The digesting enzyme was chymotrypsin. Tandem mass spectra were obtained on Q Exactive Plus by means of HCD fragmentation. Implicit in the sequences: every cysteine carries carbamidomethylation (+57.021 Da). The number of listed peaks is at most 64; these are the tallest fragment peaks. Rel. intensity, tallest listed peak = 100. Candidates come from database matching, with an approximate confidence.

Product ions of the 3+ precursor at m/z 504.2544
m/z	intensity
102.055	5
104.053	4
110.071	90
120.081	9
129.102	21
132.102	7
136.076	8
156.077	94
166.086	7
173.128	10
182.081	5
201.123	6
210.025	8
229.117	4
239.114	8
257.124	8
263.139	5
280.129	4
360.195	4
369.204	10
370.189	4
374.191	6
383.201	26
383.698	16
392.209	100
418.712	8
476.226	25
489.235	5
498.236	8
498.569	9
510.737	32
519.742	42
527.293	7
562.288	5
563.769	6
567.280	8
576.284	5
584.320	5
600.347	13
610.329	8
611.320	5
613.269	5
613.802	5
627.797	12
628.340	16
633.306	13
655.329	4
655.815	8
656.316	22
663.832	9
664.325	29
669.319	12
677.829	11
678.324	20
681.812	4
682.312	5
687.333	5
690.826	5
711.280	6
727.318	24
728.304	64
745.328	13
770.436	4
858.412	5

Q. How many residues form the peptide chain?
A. The peptide has 13 residues.

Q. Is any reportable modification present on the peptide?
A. Nope.

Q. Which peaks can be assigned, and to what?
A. 132.102 is y(1) +L; 677.829 is y(12) 2+; 418.712 is b(7) 2+; 476.226 is b(8) 2+ +D; 519.742 is b(9) 2+ +S; 576.284 is b(10) 2+ +L; 633.306 is b(11) 2+ +N; 229.117 is y(2)-NH3; 374.191 is b(6)-H2O 2+; 510.737 is b(9)-H2O 2+; 567.280 is b(10)-H2O 2+; 681.812 is b(12)-NH3 2+; 110.071 is H immonium; 682.312 is b(12)-NH3 2+ 13C

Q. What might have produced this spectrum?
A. RLCPTHADSLNNL
Posterior probability: 0.99

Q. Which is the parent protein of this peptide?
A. UDP-N-acetylglucosamine--peptide N-acetylglucosaminyltransferase 110 kDa subunit (OGT, O15294), residues 321 to 333.

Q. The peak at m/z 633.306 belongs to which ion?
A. At m/z 633.306: b(11) 2+, corresponding to the first 11 residues (RLCPTHADSLN), charge 2+.

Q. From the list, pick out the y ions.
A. y1 and y12.